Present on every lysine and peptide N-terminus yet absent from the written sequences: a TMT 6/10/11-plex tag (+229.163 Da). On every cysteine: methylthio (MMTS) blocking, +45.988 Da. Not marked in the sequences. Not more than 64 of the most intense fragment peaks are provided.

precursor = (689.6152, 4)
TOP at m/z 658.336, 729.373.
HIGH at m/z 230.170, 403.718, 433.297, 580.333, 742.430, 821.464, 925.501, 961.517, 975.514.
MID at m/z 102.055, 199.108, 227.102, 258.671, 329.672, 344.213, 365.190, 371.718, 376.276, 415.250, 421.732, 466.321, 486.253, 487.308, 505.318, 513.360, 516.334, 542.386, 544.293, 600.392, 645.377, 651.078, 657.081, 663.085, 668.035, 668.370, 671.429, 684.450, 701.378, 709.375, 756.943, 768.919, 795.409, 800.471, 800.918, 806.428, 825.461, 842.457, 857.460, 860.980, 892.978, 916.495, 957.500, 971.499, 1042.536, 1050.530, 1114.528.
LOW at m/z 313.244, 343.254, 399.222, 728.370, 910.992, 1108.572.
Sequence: none found

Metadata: organism=Mus musculus. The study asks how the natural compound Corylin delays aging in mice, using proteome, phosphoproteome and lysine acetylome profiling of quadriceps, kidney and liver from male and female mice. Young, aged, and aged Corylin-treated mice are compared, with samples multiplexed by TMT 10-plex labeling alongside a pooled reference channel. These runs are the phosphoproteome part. Sample details: strain: C57BL/6J; material: quadriceps muscle; extract: TiO2 phosphopeptide enrichment (acetyl-lysine flow-through); sex: male; mixed groups: young, aged, aged + Corylin, pooled reference. Proteolytic enzyme: trypsin. Instrument: Orbitrap Fusion Lumos.